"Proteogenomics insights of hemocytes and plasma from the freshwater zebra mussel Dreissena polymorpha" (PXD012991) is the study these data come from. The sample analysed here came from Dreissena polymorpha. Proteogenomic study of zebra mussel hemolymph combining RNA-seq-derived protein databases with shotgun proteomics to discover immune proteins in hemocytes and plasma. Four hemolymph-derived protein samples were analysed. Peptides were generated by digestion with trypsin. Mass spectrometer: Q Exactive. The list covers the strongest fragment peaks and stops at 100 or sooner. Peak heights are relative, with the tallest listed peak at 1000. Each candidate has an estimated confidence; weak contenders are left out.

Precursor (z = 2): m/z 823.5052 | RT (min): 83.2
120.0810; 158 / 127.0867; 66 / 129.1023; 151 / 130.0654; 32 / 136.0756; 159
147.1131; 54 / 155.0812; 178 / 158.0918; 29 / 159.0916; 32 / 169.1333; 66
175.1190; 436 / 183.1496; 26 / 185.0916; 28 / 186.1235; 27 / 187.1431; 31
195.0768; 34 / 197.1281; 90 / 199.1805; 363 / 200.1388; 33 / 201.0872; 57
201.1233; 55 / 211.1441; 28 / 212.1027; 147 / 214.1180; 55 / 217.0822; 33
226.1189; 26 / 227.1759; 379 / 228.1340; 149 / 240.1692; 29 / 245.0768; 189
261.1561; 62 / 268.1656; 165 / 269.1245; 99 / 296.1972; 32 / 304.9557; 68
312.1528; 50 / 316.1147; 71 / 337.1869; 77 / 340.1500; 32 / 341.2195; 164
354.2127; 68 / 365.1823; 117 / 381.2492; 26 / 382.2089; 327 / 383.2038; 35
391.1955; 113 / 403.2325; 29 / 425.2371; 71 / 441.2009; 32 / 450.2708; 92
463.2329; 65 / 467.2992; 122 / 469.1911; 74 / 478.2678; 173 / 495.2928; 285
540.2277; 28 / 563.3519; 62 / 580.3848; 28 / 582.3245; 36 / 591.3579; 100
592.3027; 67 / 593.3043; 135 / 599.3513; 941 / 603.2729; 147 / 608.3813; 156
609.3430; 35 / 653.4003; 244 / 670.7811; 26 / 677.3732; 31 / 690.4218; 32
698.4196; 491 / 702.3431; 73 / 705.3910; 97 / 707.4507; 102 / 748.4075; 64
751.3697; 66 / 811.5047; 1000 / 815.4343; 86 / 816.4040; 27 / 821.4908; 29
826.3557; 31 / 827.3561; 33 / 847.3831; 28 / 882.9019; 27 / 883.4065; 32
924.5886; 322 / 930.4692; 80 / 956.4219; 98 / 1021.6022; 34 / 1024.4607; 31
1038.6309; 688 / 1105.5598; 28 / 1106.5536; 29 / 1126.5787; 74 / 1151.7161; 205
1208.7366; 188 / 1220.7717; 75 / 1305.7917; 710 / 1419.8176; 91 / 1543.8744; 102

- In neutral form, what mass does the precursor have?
  With 1.00728 as the proton mass, (m/z − 1.00728) × 2 = 1644.996 Da.

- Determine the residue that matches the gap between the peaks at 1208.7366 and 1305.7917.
  Subtraction gives 97.0551, which matches the residue mass of proline (P) (97.0528).

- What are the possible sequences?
  ILNPGLNILVPVIDR
Confidence: 0.99
Runners-up: none in contention

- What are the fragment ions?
  internal-PG-CO = 127.0867, internal-PG = 155.0812, y1-NH3 = 158.0918, internal-VP-CO = 169.1333, y1 = 175.1190, internal-VP = 197.1281, a2 = 199.1805, internal-LN-CO = 200.1388, internal-NP = 212.1027, b2 = 227.1759, internal-LN = 228.1340, internal-PGL = 268.1656, internal-NPG = 269.1245, internal-VPV = 296.1972, b3 = 341.2195, internal-LNPG = 382.2089, y3 = 403.2325, internal-PVID = 425.2371, a5 = 467.2992, b5-NH3 = 478.2678, b5 = 495.2928, a6 = 580.3848, y5-NH3 = 582.3245, y5 = 599.3513, b6 = 608.3813, y12++ = 653.4003, y6 = 698.4196, b7-NH3 = 705.3910, y7 = 811.5047, y8 = 924.5886, y9-NH3 = 1021.6022, y9 = 1038.6309, y10 = 1151.7161, y11 = 1208.7366, y12 = 1305.7917

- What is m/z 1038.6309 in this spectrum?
  m/z 1038.6309 is labelled y9, which refers to the last 9 residues (NILVPVIDR), charge 1+.

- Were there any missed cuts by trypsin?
  Count: 0.

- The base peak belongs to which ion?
  The ion at m/z 811.5047 is y7, corresponding to the last 7 residues (LVPVIDR), charge 1+.

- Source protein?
  Band 7 domain-containing protein (DPMN_116482, A0A9D4KNN3), residues 54 to 68.